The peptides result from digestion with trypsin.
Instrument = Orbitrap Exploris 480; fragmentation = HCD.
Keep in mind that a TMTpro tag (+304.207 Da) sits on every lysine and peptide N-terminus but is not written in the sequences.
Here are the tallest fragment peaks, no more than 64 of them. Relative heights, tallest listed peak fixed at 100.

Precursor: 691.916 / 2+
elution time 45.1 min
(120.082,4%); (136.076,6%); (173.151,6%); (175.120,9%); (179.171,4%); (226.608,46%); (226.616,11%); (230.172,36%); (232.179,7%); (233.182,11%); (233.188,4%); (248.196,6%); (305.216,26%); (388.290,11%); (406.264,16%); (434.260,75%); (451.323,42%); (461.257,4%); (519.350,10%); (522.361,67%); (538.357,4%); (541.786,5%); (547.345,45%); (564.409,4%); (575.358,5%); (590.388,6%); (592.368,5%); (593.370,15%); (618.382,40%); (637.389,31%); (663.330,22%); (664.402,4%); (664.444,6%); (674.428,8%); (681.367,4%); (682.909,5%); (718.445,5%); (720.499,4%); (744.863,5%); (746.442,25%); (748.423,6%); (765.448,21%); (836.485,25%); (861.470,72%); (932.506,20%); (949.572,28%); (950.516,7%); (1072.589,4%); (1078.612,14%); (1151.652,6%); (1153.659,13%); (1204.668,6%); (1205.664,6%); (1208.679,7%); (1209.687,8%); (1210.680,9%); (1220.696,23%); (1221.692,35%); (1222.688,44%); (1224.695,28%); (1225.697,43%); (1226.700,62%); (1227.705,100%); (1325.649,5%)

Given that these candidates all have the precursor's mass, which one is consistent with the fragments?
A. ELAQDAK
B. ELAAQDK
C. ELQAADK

A fits best. Matched fragment ions of the b and y series: 12 for A, 8 for B and 8 for C.

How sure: 99%
Peak identities:
- y1, 451.323
- y2, 522.361
- y3, 637.389
- y4, 765.448
- y5, 836.485
- y6, 949.572
- b1, 434.260
- b2, 547.345
- b3, 618.382
- b4, 746.442
- b5, 861.470
- b6, 932.506
- y4-NH3, 748.423
- a1, 406.264
- a2, 519.350
- a3, 590.388
- a4, 718.445
- parent-H2O²⁺, 682.909
- intact tag, 305.216